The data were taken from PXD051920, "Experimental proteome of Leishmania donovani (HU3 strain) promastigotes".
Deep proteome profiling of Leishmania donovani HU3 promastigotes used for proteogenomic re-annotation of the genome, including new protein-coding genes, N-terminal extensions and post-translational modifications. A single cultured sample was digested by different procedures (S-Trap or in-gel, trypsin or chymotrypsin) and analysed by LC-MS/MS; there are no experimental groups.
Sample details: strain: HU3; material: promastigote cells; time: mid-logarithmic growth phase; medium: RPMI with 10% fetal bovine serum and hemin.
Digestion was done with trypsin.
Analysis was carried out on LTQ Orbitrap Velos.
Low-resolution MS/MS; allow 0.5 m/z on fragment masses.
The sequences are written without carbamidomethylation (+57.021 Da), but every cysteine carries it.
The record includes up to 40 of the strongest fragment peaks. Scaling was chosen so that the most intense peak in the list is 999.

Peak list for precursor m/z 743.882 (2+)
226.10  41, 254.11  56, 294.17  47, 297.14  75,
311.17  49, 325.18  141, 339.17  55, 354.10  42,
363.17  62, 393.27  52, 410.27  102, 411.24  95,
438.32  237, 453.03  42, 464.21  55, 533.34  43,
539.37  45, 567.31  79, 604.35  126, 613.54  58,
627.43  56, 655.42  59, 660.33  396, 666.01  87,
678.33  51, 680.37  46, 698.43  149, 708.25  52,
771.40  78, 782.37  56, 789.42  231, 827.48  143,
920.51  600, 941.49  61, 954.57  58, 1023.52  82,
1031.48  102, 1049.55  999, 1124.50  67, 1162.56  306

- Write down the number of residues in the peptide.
  Residues: 14.

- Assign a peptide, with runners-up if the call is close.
  VGPAIEMEPVTSEK
Assignment confidence: 0.99

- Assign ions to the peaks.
  a3 (226.10), b3 (254.11), a4 (297.14), b4 (325.18), y3 (363.17), a5 (410.27), b5 (438.32), y4 (464.21), a6 (539.37), b6 (567.31), y6 (660.33), y12++ (666.01), b7-H2O (680.37), b7 (698.43), y7-H2O (771.40), y7 (789.42), b8 (827.48), y8 (920.51), b10 (1023.52), y9-H2O (1031.48), y9 (1049.55), b11 (1124.50), y10 (1162.56)

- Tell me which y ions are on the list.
  y3, y4, y6, y7, y8, y9, y10 and y12.

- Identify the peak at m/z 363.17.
  Identity of m/z 363.17: y3 - the last 3 residues (SEK), charge 1+.

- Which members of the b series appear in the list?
  b3, b4, b5, b6, b7, b8, b10 and b11.